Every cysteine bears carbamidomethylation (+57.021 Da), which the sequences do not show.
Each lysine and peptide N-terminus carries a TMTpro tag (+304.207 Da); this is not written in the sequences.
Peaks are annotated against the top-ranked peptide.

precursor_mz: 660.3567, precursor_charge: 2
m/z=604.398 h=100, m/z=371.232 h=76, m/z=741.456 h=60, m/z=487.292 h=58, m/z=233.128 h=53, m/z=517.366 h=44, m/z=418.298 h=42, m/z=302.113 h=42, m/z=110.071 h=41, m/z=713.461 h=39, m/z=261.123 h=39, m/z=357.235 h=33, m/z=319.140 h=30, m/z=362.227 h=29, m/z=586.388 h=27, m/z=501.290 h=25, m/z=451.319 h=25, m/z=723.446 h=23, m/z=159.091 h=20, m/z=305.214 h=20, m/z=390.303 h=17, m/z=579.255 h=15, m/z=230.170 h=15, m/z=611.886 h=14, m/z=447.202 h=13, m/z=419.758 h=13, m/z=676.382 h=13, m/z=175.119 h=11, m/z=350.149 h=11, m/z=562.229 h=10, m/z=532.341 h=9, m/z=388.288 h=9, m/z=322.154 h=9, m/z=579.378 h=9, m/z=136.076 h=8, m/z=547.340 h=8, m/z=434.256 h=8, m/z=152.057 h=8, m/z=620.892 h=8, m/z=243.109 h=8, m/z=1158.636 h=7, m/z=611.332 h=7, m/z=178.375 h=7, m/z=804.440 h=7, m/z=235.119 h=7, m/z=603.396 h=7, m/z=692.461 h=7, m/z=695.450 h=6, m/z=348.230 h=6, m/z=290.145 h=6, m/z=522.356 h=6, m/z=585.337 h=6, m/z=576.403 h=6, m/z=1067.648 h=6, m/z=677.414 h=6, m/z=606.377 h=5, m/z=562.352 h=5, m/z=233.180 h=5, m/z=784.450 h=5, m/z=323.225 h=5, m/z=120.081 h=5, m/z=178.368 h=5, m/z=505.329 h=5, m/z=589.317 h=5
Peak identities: {"y2": 319.14, "y4": 579.26, "b1": 418.30, "b2": 517.37, "b3": 604.40, "b4": 741.46, "b4^2": 371.23, "b5^2": 419.76, "b6^2": 501.29, "y2-17": 302.11, "y4-17": 562.23, "y5-17^2": 350.15, "b3-18": 586.39, "b4-18": 723.45, "b4-18^2": 362.23, "a1": 390.30, "a3": 576.40, "a4": 713.46, "int PY-28": 233.13, "int HP": 235.12, "int PY": 261.12, "int PYW": 447.20, "H immonium": 110.07, "Y immonium": 136.08, "W immonium": 159.09, "tag ion": 305.21}
Candidate sequences:
1) IVSHPYWN (confidence 98%)
PTMs: only the fixed ones; Elemental formula: C57[13C]7H91N13[15N]2O15; Precursor error: -0.5 ppm; Share of listed intensity explained: 68%; Backbone bonds with an ion: 6 of 7; Protein's organism: Mus musculus; Observed mass: 1318.699 Da; Cleavage: one end was not made by the enzyme; Stretches of unproven order: W7-N8

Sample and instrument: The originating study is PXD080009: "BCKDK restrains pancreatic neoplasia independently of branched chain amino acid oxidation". Species sampled: Mus musculus. Sample conditions: material: pancreas tissue; extract: phosphopeptide enrichment (Fe-NTA). Digestion was done with trypsin. Peptides were fragmented with HCD and the spectra were recorded on Orbitrap Fusion Lumos.